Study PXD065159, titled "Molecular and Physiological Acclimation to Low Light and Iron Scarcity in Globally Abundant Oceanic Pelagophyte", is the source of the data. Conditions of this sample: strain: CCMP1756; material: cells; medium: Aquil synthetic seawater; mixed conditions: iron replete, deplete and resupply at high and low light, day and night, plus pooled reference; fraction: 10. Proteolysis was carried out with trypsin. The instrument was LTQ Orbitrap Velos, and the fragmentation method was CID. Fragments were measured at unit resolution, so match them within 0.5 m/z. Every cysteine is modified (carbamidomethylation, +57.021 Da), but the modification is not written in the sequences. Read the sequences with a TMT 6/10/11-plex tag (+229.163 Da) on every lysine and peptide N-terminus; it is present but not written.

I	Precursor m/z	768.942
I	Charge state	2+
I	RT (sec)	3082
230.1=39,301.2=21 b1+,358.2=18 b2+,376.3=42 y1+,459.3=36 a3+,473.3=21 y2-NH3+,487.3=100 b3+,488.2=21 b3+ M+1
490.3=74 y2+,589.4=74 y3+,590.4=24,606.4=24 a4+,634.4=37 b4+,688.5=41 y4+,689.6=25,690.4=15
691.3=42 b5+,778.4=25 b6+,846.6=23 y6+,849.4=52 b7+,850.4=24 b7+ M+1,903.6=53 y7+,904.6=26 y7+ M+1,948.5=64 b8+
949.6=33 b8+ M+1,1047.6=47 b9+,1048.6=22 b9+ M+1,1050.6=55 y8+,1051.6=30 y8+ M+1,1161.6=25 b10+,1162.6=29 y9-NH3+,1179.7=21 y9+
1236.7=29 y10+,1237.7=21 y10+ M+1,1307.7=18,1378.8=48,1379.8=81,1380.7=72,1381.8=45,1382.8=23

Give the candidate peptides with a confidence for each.
  AGEFGSAVVNK - 99%

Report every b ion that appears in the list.
b1, b2, b3, b4, b5, b6, b7, b8, b9 and b10.

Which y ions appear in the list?
y1, y2, y3, y4, y6, y7, y8, y9 and y10.

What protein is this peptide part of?
H(+)-exporting diphosphatase (PECAL_2P14080, A0A8J2SDE3), residues 120 to 130.

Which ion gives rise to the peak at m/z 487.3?
The ion at m/z 487.3 is b3+, corresponding to the first 3 residues (AGE), charge 1+.